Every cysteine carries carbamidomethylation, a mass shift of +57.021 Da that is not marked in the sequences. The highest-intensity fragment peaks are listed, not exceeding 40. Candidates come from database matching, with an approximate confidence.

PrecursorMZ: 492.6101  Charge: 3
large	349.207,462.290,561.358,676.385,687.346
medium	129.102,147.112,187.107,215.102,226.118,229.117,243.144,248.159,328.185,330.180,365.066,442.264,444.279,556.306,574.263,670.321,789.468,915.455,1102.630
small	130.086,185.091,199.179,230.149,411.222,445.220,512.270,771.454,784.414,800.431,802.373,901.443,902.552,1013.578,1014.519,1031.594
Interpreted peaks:
147.11 y1
248.16 y2
349.21 y3
462.29 y4
561.36 y5
676.39 y6
789.47 y7
902.55 y8
1031.59 y9
1102.63 y10
445.22 b4
574.26 b5
687.35 b6
800.43 b7
915.46 b8
1014.52 b9
129.10 y1-H2O
130.09 y1-NH3
230.15 y2-H2O
444.28 y4-H2O
330.18 y6-NH3^2+
771.45 y7-H2O
1013.58 y9-H2O
670.32 b6-NH3
187.11 DV-CO internal
215.10 DV internal
229.12 ID internal
243.14 NK internal
328.19 IDV internal
442.26 KAEL internal
What it could be:
- MNKAELIDVLTTK | 99%
Modified residues: none; Theoretical neutral mass: 1474.8065 Da; Precursor error: +1.3 ppm; Explained intensity: 91%; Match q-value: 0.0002; Source protein: DNA-binding protein HupB (hup, Q9ZHC5); Protein positions: 1-13; Organism: Mycolicibacterium smegmatis

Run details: Sample: Mycolicibacterium smegmatis. The sample: material: cells; genotype: CarD-FLAG; treatment: anhydrotetracycline induction; dose: 1 ng/mL anhydrotetracycline; time: exponential phase (6 h); medium: Middlebrook 7H9 with 0.2% glycerol and 0.05% Tween 80; extract: anti-FLAG immunoprecipitation eluate. Protein digestion was performed with trypsin. Instrument: Orbitrap Fusion Lumos (fragmentation by HCD).